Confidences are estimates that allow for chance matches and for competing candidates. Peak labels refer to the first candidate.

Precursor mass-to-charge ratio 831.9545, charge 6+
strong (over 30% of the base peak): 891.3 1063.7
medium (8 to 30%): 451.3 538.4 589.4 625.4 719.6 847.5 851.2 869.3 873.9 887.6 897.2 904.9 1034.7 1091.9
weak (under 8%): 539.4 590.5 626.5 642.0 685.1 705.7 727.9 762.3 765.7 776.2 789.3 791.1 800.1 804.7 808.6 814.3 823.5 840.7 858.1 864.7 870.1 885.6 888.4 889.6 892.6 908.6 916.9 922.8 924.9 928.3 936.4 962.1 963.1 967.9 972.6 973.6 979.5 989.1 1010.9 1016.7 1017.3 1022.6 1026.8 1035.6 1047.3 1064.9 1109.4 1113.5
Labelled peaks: {"451.3": "y1", "538.4": "y2", "625.4": "y3", "887.6": "y13^2", "719.6": "b7^2", "869.3": "b10^2", "539.4": "y2 13C", "626.5": "y3 13C"}
Best match: (+304.21)-K(+304.21)IEDLTELEGWEELEDNEK(+304.21)EQITQHIADLSSK(+304.21) [0.90]
Modified residues: a TMTpro tag on the N-terminus, a TMTpro tag on K1, a TMTpro tag on K19 and a TMTpro tag on K32 | Share of listed intensity explained: 15% | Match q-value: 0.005 | Protein match: DNA ligase 3 (LIG3, P49916)

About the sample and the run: In terms of species, the sample is from Homo sapiens. Conditions of this sample: strain: Ramos; material: cells. Digestion was done with trypsin. The spectra were recorded with CID fragmentation. Fragment m/z values are accurate only to about 0.5.